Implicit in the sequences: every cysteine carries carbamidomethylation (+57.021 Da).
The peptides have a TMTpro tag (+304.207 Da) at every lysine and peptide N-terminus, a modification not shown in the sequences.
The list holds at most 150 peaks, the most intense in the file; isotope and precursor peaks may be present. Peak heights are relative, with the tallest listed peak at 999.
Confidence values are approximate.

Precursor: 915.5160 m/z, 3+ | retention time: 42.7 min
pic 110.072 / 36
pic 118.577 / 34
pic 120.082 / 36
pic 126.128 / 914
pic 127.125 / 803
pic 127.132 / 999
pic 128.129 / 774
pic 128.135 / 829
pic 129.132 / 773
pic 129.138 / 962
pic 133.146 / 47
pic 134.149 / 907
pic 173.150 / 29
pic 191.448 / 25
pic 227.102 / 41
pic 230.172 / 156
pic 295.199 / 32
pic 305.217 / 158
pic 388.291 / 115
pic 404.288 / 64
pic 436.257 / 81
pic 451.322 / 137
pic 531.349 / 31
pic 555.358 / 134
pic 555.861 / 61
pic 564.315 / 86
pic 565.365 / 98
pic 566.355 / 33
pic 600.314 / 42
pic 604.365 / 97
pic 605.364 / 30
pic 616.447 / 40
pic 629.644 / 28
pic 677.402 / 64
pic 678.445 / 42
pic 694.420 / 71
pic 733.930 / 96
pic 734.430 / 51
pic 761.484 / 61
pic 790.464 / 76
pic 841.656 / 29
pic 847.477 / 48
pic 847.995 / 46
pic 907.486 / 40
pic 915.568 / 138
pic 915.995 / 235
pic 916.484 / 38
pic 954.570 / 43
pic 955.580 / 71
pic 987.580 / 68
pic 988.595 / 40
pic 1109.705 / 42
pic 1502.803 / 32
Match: MQLKPMEINPEM[+15.9949]LNK [confident]
Formula: C102[13C]21H209N23[15N]6O33S3 | Precursor error: +0.2 ppm | Intensity explained: 83% | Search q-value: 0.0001 | Protein match: Ubiquitin carboxyl-terminal hydrolase isozyme L1 (Uchl1, Q9R0P9) | Protein positions: 1-15 | Organism: Mus musculus | Measured neutral mass: 2743.526 Da | Order not shown by the fragments: P5-E7, P10-M12
Marked peaks:
- 126.128: reporter
- 127.125: reporter
- 127.132: reporter
- 128.129: reporter
- 128.135: reporter
- 129.132: reporter
- 129.138: reporter
- 133.146: reporter
- 134.149: reporter
- 305.217: tag ion
- 436.257: b1
- 451.322: y1
- 555.358: b4^2+
- 555.861: b4^2+ M+1
- 564.315: b2
- 565.365: y2
- 677.402: b3
- 678.445: y3
- 733.930: b7^2+
- 734.430: b7^2+ M+1
- 761.484: y4-64
- 790.464: b8^2+
- 847.477: b9^2+
- 987.580: y6-64
- 1109.705: b4

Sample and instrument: Taxon: Mus musculus. Recorded for this sample: material: medial prefrontal cortex. The protease here was trypsin. Spectrometer: Orbitrap Fusion Lumos.